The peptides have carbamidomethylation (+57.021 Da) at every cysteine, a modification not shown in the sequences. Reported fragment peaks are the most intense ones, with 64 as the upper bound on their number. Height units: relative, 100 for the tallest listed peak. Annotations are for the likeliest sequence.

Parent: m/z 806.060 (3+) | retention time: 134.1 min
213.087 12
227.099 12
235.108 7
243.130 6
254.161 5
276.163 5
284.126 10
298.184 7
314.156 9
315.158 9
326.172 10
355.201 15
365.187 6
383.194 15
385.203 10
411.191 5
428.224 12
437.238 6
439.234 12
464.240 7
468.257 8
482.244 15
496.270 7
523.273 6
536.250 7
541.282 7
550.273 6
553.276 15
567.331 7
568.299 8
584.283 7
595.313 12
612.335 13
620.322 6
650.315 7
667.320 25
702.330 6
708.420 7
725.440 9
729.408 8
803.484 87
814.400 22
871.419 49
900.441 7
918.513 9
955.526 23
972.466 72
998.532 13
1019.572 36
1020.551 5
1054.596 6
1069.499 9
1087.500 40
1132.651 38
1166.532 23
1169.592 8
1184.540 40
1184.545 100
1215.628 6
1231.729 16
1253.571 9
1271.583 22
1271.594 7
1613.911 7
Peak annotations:
276.163,y2 +TR
439.234,y3 +Y
553.276,y4 +N
667.320,y5 +N
814.400,y6 +F
871.419,y7 +G
972.466,y8 +T
1087.500,y9 +D
1184.540,y10 +P
1271.583,y11 +S
612.335,b6
725.440,b7 +L
998.532,b10 +GTD
536.250,y4-NH3
1069.499,y9-H2O
1166.532,y10-H2O
1253.571,y11-H2O
595.313,b6-NH3
Sequences that fit:
1. ALIEANLGTDFSPDTGFNNYTR: 0.99
Molecular formula: C106H158N28O37; Intensity explained: 39%; Measured neutral mass: 2415.158 Da; Stretches of unproven order: A1-N6, G8-D10, T21-R22

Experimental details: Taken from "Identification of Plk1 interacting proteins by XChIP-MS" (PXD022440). Sample species: Xenopus laevis. The study asks which chromatin-bound and nuclear proteins interact with Polo-like kinase 1 during unperturbed DNA replication in Xenopus egg extracts. Sperm nuclei replicated in extract for 15 or 60 minutes were cross-linked, their chromatin was sheared, and it was immunoprecipitated with anti-Plk1 or pre-immune control serum before shotgun proteomics. Formaldehyde cross-linked nuclei, sonication, immunoprecipitation with anti-Plk1 or pre-immune serum on protein A Sepharose, short SDS-PAGE, in-gel trypsin digestion; nanoRSLC C18 75 cm, 180 min gradient, TripleTOF 4600, DDA top 20 CID. Proteolytic enzyme: trypsin. Instrument for these spectra: TripleTOF 4600.